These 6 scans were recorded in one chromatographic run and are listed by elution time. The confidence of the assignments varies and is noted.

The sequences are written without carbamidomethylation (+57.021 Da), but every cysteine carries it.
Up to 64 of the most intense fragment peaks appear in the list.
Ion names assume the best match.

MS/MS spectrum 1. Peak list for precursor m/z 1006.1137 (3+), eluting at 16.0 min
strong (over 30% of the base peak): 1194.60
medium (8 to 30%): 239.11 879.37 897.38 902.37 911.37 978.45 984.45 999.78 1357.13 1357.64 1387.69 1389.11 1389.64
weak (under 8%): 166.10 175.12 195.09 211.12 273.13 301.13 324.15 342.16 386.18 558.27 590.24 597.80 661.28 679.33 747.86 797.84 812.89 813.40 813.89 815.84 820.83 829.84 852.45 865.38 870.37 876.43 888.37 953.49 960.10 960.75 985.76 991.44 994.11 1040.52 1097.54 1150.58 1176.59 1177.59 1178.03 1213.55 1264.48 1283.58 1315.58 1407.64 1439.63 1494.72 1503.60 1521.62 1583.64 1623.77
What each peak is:
175.12: y1
211.12: a2
239.11: b2
273.13: int(HY-CO)
301.13: int(HY)
386.18: b3
558.27: int(KEHY)
590.24: b5
597.80: y12 2+
661.28: b6
679.33: y13 2+
747.86: y14 2+
820.83: b14-H2O 2+
829.84: b14 2+
852.45: y8
876.43: y16 2+
902.37: b15-H2O 2+
911.37: b15 2+
953.49: y9
960.10: y26 3+
984.45: parent-CH4SO 3+
999.78: parent-H2O 3+
1040.52: y10
1097.54: y11
1176.59: y12-H2O
1177.59: y12-H2O isotope
1178.03: y21 2+
1194.60: y12
1213.55: y22 2+
1264.48: b11
1283.58: y24-CH4SO 2+
1315.58: y24 2+
1389.11: y25 2+
1407.64: y26-CH4SO 2+
1439.63: y26 2+
1494.72: y14
1503.60: b13-H2O
1521.62: b13
1623.77: y15
Interpretation: HTFGM[+15.9949]ATEEEDKEHYPGSTTTTTATTR picked at isotope +1
Conf.: high
Neutral mass: 3015.319 Da (M+1 peak)

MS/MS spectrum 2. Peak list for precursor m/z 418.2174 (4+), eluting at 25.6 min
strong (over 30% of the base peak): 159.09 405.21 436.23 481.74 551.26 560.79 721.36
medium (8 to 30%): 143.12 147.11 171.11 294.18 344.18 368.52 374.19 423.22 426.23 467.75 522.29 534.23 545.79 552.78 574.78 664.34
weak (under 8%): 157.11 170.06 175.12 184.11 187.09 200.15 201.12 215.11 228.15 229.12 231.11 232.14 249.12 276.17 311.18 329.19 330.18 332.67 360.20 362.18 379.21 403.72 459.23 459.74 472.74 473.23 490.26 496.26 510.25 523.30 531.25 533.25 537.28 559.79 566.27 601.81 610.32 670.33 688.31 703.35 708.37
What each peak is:
147.11: y1
159.09: imm. W
200.15: a2
228.15: b2
276.17: y2-H2O
294.18: y2
311.18: b3-H2O
329.19: b3
344.18: b6 2+
405.21: y3-H2O
423.22: y3
472.74: b8-H2O 2+
473.23: b8-NH3 2+
481.74: b8 2+
522.29: y4
531.25: b5
566.27: b9-NH3 2+
574.78: b9 2+
670.33: b6-NH3
708.37: y5
Interpretation: RATSN[+0.9840]RFQWVEFK
Conf.: fairly high
Neutral mass: 1668.840 Da

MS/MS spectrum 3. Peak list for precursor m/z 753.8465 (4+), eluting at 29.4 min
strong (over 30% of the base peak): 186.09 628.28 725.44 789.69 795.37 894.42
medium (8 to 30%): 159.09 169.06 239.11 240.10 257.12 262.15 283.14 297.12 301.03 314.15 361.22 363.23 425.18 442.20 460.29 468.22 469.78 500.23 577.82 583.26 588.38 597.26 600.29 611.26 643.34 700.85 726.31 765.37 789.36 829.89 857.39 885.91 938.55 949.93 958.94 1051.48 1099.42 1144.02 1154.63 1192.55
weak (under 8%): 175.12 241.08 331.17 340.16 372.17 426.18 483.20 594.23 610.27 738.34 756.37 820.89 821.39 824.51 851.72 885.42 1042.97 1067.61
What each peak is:
159.09: imm. W
169.06: b2-NH3
175.12: y1
186.09: b2
257.12: int(QQ)
262.15: y2
283.14: int(PGQ)
297.12: b3-NH3
314.15: b3
340.16: int(PGQG)
361.22: y3
363.23: y6 2+
425.18: b4-NH3
442.20: b4
460.29: y4
468.22: int(PGQGQ)
469.78: y8 2+
577.82: y10 2+
588.38: y5
597.26: int(PGQGQE)
600.29: a5
610.27: b5-H2O
611.26: b5-NH3
628.28: b5
643.34: y11 2+
700.85: y12 2+
725.44: y6
756.37: y13-H2O 2+
765.37: y13 2+
795.37: y21 3+
820.89: y14-H2O 2+
821.39: y14-H2O 2+ isotope
824.51: y7
829.89: y14 2+
857.39: y22 3+
885.42: y15-H2O 2+
885.91: y15-H2O 2+ isotope
894.42: y15 2+
938.55: y8
949.93: y16-H2O 2+
958.94: y16 2+
1042.97: y18-NH3 2+
1051.48: y18 2+
1067.61: y9
1144.02: y20 2+
1154.63: y10
1192.55: y21 2+
Interpretation: GQQQWPGQGQEEEEDMSENVHKVVSR picked at isotope +1
Conf.: high
Neutral mass: 3011.357 Da (M+1 peak)

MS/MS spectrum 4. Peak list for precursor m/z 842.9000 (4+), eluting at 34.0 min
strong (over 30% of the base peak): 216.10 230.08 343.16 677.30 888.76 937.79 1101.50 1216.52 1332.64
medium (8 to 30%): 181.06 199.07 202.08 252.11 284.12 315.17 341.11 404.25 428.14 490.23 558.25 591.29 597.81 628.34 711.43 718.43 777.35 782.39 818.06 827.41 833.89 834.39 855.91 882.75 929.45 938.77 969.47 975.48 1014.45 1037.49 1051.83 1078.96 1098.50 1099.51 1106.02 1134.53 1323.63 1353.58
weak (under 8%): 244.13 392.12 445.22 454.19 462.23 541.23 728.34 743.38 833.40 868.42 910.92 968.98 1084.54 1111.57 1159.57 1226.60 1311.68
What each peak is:
199.07: b2-NH3
202.08: int(N[+0.9840]N-CO)
216.10: b2
230.08: int(N[+0.9840]N)
284.12: int(PDA)
343.16: int(N[+0.9840]NL)
404.25: y4
428.14: b4-NH3
490.23: int(N[+0.9840]NLF)
541.23: b5-NH3
591.29: int(PDAIGH)
628.34: y6
677.30: y12 2+
743.38: y7
777.35: y14 2+
818.06: y23 3+
888.76: y25 3+
910.92: y17-NH3 2+
929.45: y8
937.79: y26 3+
975.48: y27 3+
1037.49: y19 2+
1051.83: y29 3+
1101.50: y10
1106.02: y20 2+
1216.52: y11
1226.60: y23 2+
1323.63: y25-H2O 2+
1332.64: y25 2+
1353.58: y12
Interpretation: SQN[+0.9840]NLFPDAIGHHVQGVTVHDGDWDSHGSIK
Conf.: medium
Close rivals: SQNN[+0.9840]LFPDAIGHHVQGVTVHDGDWDSHGSIK [very low]
Same sequence; the site is what is uncertain.
Neutral mass: 3367.571 Da

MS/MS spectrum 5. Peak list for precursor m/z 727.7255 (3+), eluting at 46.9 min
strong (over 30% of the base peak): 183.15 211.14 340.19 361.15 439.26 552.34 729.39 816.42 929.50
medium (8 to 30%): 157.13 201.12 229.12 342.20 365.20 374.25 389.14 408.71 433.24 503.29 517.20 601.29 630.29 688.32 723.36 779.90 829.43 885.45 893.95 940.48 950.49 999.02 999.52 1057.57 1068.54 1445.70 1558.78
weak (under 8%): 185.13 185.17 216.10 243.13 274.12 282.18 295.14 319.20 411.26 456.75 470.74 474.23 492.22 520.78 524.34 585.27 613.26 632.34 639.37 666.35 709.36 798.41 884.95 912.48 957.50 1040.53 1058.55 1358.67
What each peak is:
157.13: a2
183.15: int(LP-CO)
185.13: b2
201.12: int(IS)
211.14: int(LP)
229.12: int(EV)
243.13: int(LE)
282.18: b3
340.19: int(PLE)
342.20: int(LEV)
365.20: y6 2+
374.25: y3
389.14: int(SN[-17.0265]GF)
408.71: y7 2+
439.26: int(PLEV)
456.75: y8-NH3 2+
503.29: y4
520.78: y9-NH3 2+
552.34: int(PLEVI)
632.34: y5
639.37: int(PLEVIS)
666.35: y18 3+
723.36: y13 2+
729.39: y6
779.90: y14 2+
798.41: y7-H2O
816.42: y7
829.43: y15 2+
884.95: y16-H2O 2+
885.45: y16-H2O 2+ isotope
893.95: y16 2+
912.48: y8-NH3
929.50: y8
950.49: y17 2+
999.02: y18 2+
999.52: y18 2+ isotope
1040.53: y9-NH3
1057.57: y9
1358.67: y12
1445.70: y13
1558.78: y14
Interpretation: ALPLEVISN[-17.0265]GFQISPEEARK
Conf.: medium
Close rivals: ALPLEVISNGFQ[-17.0265]ISPEEARK [very low]
Same sequence; the site is what is uncertain.
Neutral mass: 2180.155 Da

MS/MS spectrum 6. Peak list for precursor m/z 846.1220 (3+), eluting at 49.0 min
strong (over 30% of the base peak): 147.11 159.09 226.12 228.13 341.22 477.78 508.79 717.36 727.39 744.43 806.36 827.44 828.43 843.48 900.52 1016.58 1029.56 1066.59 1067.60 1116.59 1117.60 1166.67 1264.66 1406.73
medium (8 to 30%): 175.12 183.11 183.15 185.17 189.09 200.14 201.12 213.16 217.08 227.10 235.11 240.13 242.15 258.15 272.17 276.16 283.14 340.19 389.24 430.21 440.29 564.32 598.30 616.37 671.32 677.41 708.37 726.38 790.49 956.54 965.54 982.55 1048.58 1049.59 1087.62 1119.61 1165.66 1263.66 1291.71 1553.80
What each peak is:
147.11: y1
183.11: y3 2+
240.13: b2-NH3
508.79: y9 2+
564.32: y5
790.49: y7
982.55: b8
1016.58: y9
1087.62: y10
1291.71: y12
1406.73: y13
1553.80: y14
Interpretation: KQQKQNNIFN[+0.9840]GFAPEILAQAFK picked at isotope +1
Conf.: fairly high
Organism: Arabidopsis thaliana | Neutral mass: 2535.344 Da (M+1 peak)

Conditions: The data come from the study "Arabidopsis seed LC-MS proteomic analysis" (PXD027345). Organism(s): Arabidopsis thaliana. The study follows total protein levels in Arabidopsis seeds at five physiological stages of germination: dry seed and 6, 26, 48 and 72 hours after imbibition, each in three biological replicates. The proteome was compared with total and polysome-associated mRNA from the same extracts to test whether changes in polysome association precede changes in protein abundance. Freeze-dried seeds extracted in Tris/sucrose/KCl/MgCl2 buffer with cycloheximide and chloramphenicol; chloroform/methanol precipitation; tryptic digest; Oasis HLB SPE cleanup; nanoAcquity 2-D UPLC coupled to Q Exactive HF. Experimental condition: strain: Columbia-0; material: germinating seeds; genotype: wild type; extract: total protein, chloroform/methanol precipitation, tryptic digest. The peptides come from proteins digested with trypsin. MS2 spectra: HCD, acquired on Q Exactive HF.